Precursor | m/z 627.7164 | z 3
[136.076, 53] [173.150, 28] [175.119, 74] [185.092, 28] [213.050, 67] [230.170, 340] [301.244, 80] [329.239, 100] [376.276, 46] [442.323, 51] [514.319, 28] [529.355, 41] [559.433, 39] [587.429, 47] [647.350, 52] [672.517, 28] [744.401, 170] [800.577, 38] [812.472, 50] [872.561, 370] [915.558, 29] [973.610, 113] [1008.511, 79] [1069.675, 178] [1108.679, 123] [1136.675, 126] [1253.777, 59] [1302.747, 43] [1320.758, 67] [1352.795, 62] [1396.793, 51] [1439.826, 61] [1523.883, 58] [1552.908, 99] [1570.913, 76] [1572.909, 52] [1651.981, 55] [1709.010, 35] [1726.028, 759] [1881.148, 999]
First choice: unknown
Observed mass: 1880.127 Da

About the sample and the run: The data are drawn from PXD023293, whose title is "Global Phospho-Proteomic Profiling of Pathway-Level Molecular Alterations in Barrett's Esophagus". This sample is of Homo sapiens origin. Sample conditions: material: esophageal biopsy; multiplexed: Barrett's esophagus, paired adjacent normal and non-Barrett's control biopsies. Peptides were produced with trypsin as the protease. The instrument in this experiment was Q Exactive HF-X. Fragments with a clear isotope pattern were recalculated as singly charged ions.